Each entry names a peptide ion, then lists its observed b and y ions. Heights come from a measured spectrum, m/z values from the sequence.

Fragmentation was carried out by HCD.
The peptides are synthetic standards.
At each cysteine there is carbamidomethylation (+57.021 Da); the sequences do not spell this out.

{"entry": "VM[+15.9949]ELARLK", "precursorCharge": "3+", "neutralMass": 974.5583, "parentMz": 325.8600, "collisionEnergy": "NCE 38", "msms": [[147.11, 31, "y1"], [244.17, 5, "y4++"], [247.11, 5, "b2"], [260.20, 17, "y2"], [300.71, 4, "y5++"], [416.30, 19, "y3"], [487.34, 100, "y4"], [600.42, 67, "y5"], [729.46, 17, "y6"]]}

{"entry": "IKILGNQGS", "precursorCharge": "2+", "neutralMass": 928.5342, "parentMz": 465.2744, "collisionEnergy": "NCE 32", "msms": [[106.05, 72, "y1"], [163.07, 50, "y2"], [242.19, 78, "b2"], [291.13, 34, "y3"], [320.21, 11, "b6++"], [355.27, 100, "b3"], [462.19, 8, "y5"], [468.35, 40, "b4"], [525.38, 11, "b5"], [575.28, 13, "y6"], [639.42, 12, "b6"], [688.36, 8, "y7"], [767.48, 12, "b7"], [816.46, 26, "y8"]]}

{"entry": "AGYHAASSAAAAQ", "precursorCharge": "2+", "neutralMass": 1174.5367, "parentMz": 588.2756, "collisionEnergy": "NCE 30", "msms": [[129.07, 2, "b2"], [147.08, 100, "y1"], [218.11, 50, "y2"], [289.15, 6, "y3"], [373.17, 4, "b8++"], [408.69, 16, "b9++"], [429.19, 5, "b4"], [444.20, 38, "b10++"], [479.72, 16, "b11++"], [500.23, 9, "b5"], [571.26, 10, "b6"], [658.29, 4, "b7"], [745.33, 6, "b8"], [816.36, 20, "b9"], [887.40, 47, "b10"], [958.44, 46, "b11"], [1029.47, 37, "b12"]]}

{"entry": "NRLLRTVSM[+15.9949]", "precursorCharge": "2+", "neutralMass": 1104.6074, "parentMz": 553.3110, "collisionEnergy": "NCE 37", "msms": [[166.05, 100, "y1"], [253.09, 67, "y2"], [271.15, 50, "b2"], [327.21, 50, "b5++"], [377.74, 17, "b6++"], [427.27, 33, "b7++"], [470.79, 50, "b8++"], [497.32, 33, "b4"], [722.39, 17, "y6"], [835.47, 33, "y7"]]}

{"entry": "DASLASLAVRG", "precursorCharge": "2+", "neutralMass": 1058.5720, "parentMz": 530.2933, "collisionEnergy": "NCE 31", "msms": [[187.07, 23, "b2"], [232.14, 6, "y2"], [274.10, 33, "b3"], [331.21, 8, "y3"], [387.19, 7, "b4"], [402.25, 26, "y4"], [458.22, 4, "b5"], [515.33, 17, "y5"], [602.36, 73, "y6"], [673.40, 100, "y7"], [786.48, 21, "y8"], [873.52, 20, "y9"]]}

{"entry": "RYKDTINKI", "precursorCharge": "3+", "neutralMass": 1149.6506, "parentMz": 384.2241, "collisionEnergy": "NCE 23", "msms": [[132.10, 35, "y1"], [224.64, 2, "b3++"], [260.20, 10, "y2"], [282.15, 68, "b4++"], [294.69, 4, "y5++"], [320.17, 14, "b2"], [332.67, 17, "b5++"], [352.20, 2, "y6++"], [374.24, 38, "y3"], [389.22, 8, "b6++"], [446.24, 6, "b7++"], [448.27, 25, "b3"], [487.32, 27, "y4"], [497.78, 3, "y8++"], [510.29, 100, "b8++"], [563.29, 26, "b4"], [588.37, 24, "y5"], [664.34, 7, "b5"], [703.40, 9, "y6"], [777.43, 14, "b6"], [891.47, 13, "b7"]]}

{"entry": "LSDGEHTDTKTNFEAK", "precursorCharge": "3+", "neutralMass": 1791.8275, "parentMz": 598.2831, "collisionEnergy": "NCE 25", "msms": [[201.12, 19, "b2"], [218.15, 14, "y2"], [469.75, 71, "y8++"], [593.27, 5, "b11++"], [646.32, 10, "y11++"], [709.35, 14, "y6"], [739.35, 24, "y13++"], [788.35, 19, "b14++"], [796.86, 76, "y14++"], [840.38, 100, "y15++"], [855.35, 33, "b8"]]}

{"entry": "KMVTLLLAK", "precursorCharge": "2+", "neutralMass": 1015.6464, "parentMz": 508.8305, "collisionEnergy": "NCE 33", "msms": [[147.11, 62, "y1"], [218.15, 69, "y2"], [260.14, 18, "b2"], [331.23, 51, "y3"], [359.21, 18, "b3"], [444.32, 33, "y4"], [460.26, 5, "b4"], [557.40, 15, "y5"], [573.34, 21, "b5"], [658.45, 62, "y6"], [686.43, 36, "b6"], [757.52, 100, "y7"], [799.51, 15, "b7"], [870.55, 8, "b8"], [888.56, 72, "y8"]]}

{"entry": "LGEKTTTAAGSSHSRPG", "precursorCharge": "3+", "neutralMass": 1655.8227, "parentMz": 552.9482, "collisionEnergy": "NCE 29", "msms": [[171.11, 1, "b2"], [173.09, 2, "y2"], [277.15, 3, "y5++"], [300.16, 1, "b3"], [320.66, 2, "y6++"], [364.18, 2, "y7++"], [392.69, 3, "y8++"], [416.23, 5, "y4"], [428.21, 4, "y9++"], [463.73, 2, "y10++"], [514.25, 3, "y11++"], [552.78, 6, "b12++"], [553.28, 100, "y5"], [564.77, 3, "y12++"], [615.30, 8, "y13++"], [640.32, 3, "y6"], [679.34, 4, "y14++"], [727.35, 2, "y7"], [742.88, 2, "b15++"], [743.87, 1, "y15++"], [772.38, 3, "y16++"], [784.37, 6, "y8"], [802.43, 3, "b8"], [855.41, 3, "y9"]]}

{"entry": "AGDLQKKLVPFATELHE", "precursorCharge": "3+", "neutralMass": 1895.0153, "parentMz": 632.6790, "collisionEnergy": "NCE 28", "msms": [[129.07, 3, "b2"], [148.06, 10, "y1"], [244.09, 9, "b3"], [357.18, 3, "b4"], [398.20, 7, "y3"], [427.76, 9, "b8++"], [472.23, 100, "y8++"], [477.29, 52, "b9++"], [485.24, 4, "b5"], [521.76, 4, "y9++"], [525.82, 4, "b10++"], [527.25, 2, "y4"], [599.35, 5, "b11++"], [613.33, 3, "b6"], [628.29, 10, "y5"], [634.87, 4, "b12++"], [642.35, 2, "y11++"], [685.40, 1, "b13++"], [699.33, 20, "y6"], [706.40, 3, "y12++"], [741.43, 7, "b7"], [749.92, 6, "b14++"], [770.43, 3, "y13++"], [806.46, 6, "b15++"], [826.97, 3, "y14++"], [846.40, 15, "y7"], [854.51, 8, "b8"], [874.99, 1, "b16++"], [884.49, 2, "y15++"], [943.45, 47, "y8"], [953.58, 37, "b9"], [1042.52, 2, "y9"]]}

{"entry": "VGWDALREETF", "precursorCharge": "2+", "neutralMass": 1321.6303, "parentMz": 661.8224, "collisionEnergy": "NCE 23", "msms": [[157.10, 10, "b2"], [166.09, 38, "y1"], [267.13, 75, "y2"], [343.18, 21, "b3"], [396.18, 4, "y3"], [458.20, 27, "b4"], [464.24, 4, "b8++"], [525.22, 4, "y4"], [528.76, 33, "b9++"], [529.24, 17, "b5"], [579.28, 100, "b10++"], [583.78, 59, "y9++"], [612.29, 9, "y10++"], [642.32, 13, "b6"], [681.32, 36, "y5"], [794.40, 34, "y6"], [798.43, 16, "b7"], [865.44, 37, "y7"], [927.47, 8, "b8"], [980.47, 52, "y8"], [1056.51, 53, "b9"], [1157.56, 20, "b10"], [1166.55, 9, "y9"], [1223.57, 22, "y10"]]}

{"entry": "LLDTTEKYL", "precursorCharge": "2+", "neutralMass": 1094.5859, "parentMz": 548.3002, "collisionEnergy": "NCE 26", "msms": [[132.10, 26, "y1"], [227.18, 73, "b2"], [295.17, 28, "y2"], [342.20, 22, "b3"], [423.26, 15, "y3"], [443.25, 6, "b4"], [482.75, 9, "b8++"], [491.76, 4, "y8++"], [544.30, 2, "b5"], [552.30, 10, "y4"], [653.35, 14, "y5"], [673.34, 4, "b6"], [754.40, 21, "y6"], [869.43, 100, "y7"], [964.50, 16, "b8"], [982.51, 18, "y8"]]}